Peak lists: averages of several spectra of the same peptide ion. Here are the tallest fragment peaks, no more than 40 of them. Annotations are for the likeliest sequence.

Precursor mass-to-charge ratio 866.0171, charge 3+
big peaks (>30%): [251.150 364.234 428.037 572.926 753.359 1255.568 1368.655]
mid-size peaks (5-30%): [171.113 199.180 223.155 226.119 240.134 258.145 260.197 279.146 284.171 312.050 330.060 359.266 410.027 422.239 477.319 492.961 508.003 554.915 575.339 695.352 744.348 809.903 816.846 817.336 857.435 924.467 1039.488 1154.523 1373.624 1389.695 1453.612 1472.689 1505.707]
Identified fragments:
| m/z | ion |
|---|---|
| 260.197 | y2 +LK |
| 359.266 | y3 +V |
| 575.339 | y5 +TD |
| 924.467 | y8 +SFD |
| 1039.488 | y9 +D |
| 1154.523 | y10 +D |
| 1255.568 | y11 +T |
| 1368.655 | y12 +L |
First choice: Y(ph)MS(ph)DKIIH(ph)LTDDSFDTDVLK
Confidence: 0.50
Close rivals: YMS(ph)DKIIH(ph)LT(ph)DDSFDTDVLK, probability 0.35
Too few site-determining ions to place the modification firmly.

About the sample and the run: This sample is of Escherichia coli origin. Fragmentation | HCD.